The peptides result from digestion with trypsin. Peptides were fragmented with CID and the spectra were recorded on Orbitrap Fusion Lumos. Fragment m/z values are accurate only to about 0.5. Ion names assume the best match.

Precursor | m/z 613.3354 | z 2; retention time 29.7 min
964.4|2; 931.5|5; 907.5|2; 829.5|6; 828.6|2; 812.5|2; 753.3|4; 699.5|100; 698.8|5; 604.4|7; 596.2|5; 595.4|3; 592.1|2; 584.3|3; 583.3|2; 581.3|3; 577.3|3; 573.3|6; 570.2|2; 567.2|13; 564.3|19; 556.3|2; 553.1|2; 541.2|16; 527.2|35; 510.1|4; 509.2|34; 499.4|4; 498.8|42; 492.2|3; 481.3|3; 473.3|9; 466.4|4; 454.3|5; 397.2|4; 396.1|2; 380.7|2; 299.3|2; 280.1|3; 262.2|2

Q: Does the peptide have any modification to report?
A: Yes (a TMT 6/10/11-plex tag on K9).

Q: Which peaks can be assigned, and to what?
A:
  473.3 y2
  699.5 y4
  498.8 y7 2+
  527.2 b5
  753.3 b7
  584.3 y3-H2O
  396.1 b4-H2O
  397.2 b4-NH3
  509.2 b5-H2O
  299.3 a3
  604.4 precursor-H2O 2+

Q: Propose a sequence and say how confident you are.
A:
* NDPSLPEPK[TMT6plex]: confident, 99%

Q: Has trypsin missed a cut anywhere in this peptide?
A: No, none.